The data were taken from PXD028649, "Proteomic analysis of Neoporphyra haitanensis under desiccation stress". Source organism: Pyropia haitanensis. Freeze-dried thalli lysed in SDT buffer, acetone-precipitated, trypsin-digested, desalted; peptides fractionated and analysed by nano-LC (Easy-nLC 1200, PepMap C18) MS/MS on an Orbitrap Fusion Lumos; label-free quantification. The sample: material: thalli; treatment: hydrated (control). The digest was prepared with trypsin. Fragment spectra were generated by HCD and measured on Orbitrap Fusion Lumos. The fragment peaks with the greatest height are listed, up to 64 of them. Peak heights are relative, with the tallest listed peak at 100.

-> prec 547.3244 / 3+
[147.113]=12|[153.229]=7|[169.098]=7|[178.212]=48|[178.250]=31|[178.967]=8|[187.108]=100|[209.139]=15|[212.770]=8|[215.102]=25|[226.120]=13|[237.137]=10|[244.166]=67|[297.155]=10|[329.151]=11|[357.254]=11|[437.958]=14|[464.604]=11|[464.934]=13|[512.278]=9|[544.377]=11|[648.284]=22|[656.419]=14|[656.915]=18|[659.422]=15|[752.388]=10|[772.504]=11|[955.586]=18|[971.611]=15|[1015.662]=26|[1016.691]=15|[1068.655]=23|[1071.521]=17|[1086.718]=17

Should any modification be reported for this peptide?
Modifications to report: none.

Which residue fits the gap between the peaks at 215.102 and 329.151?
The difference is 114.049, which corresponds to asparagine (N), residue mass 114.043.

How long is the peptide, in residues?
15 residues in total.

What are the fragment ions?
- 187.108: a2
- 244.166: y2
- 1015.662: y9
- 215.102: b2
- 1086.718: y10
- 656.419: y12++
- 226.120: PQ internal
- 147.113: y1
- 329.151: b3
- 357.254: y3
- 237.137: VH internal
- 169.098: AP internal

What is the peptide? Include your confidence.
DVNPQAPVHILVIPK
How sure: firm
Alternatives: none found